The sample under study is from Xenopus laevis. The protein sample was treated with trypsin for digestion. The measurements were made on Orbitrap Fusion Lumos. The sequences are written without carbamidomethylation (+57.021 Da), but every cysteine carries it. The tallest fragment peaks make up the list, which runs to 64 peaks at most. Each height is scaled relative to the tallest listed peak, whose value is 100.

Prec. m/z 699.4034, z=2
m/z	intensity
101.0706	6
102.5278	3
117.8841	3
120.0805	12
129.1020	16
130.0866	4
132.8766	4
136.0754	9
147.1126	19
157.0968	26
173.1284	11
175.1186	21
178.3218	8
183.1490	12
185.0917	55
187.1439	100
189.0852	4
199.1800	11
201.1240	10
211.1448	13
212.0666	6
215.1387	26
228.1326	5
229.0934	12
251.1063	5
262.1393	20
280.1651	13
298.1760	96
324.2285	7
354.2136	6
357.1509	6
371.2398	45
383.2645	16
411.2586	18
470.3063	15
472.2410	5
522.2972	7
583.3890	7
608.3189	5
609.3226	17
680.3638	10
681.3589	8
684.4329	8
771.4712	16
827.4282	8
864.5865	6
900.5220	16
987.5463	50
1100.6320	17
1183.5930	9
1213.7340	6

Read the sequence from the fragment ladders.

Charge 2+ and m/z 699.4034 put the neutral mass of the precursor at 1396.792 Da.

y ladder, read from the C-terminal end, beginning with water plus a proton (19.018):
y1 175.1186: +156.1008 = R
y3 371.2398: +196.1212 = a gap consistent with P + V
y4 470.3063: +99.0665 = V
y5 583.3890: +113.0827 = L/I
y6 684.4329: +101.0439 = T
y7 771.4712: +87.0383 = S
y8 900.5220: +129.0508 = E
y9 987.5463: +87.0243 = S
y10 1100.6320: +113.0857 = L/I
MH+ minus the last y ion: 297.17 = a gap, not read here

b series, N-terminal end first, starting from the mass of a proton (1.007):
b2 185.0917: +184.0844 = a gap consistent with P + S
b3 298.1760: +113.0843 = L/I
b4 411.2586: +113.0826 = L/I

These singly charged ions give only part of the sequence: [gap 184.0844]LLSESTLV[gap 196.1212]R. Leu and Ile weigh the same, so both are written L.

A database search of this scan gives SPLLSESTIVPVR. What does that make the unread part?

184.0844: SP, 184.085 by calculation
196.1212: PV, 196.121 by calculation
Peptide mass: 1396.793 Da (calculated).

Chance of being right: 0.99
Peak labels: 175.1186 y1, 371.2398 y3, 470.3063 y4, 583.3890 y5, 684.4329 y6, 771.4712 y7, 900.5220 y8, 987.5463 y9, 1100.6320 y10, 185.0917 b2, 298.1760 b3, 411.2586 b4, 354.2136 y3-NH3, 280.1651 b3-H2O, 609.3226 b6-H2O, 157.0968 a2, 383.2645 a4, 173.1284 internal LS-CO, 183.1490 internal PL-CO, 187.1439 internal TI-CO, 189.0852 internal ST, 201.1240 internal LS, 211.1448 internal PL, 215.1387 internal TI, 324.2285 internal PLL